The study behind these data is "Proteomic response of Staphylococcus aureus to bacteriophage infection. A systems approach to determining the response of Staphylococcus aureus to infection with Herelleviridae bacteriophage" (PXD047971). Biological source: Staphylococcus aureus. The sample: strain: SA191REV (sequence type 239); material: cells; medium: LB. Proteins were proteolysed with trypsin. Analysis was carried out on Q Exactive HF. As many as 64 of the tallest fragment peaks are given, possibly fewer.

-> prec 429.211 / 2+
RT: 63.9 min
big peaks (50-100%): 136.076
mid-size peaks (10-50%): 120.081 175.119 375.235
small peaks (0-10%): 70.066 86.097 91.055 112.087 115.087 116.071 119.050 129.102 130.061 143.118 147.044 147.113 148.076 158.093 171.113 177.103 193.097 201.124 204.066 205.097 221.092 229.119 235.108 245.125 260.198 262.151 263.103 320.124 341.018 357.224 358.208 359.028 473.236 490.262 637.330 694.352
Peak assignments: 175.12 = y1 +R | 262.15 = y2 +S | 375.24 = y3 +L | 490.26 = y4 +D | 637.33 = y5 +F | 694.35 = y6 +G | 221.09 = b2 +YG | 158.09 = y1-NH3 | 245.13 = y2-NH3 | 357.22 = y3-H2O | 358.21 = y3-NH3 | 473.24 = y4-NH3 | 193.10 = a2 | 177.10 = internal-GF-CO | 201.12 = internal-LS | 205.10 = internal-GF | 229.12 = internal-DL | 235.11 = internal-FD-CO | 263.10 = internal-FD | 320.12 = internal-GFD | 86.10 = imm(L/I) | 112.09 = imm(R-NH3) | 120.08 = imm(F) | 136.08 = imm(Y)
Likeliest peptide: YGFDLSR
Estimated confidence: 0.75
Could also be: YGFDISR (confidence 0.25)
Leucine and isoleucine cannot be told apart here.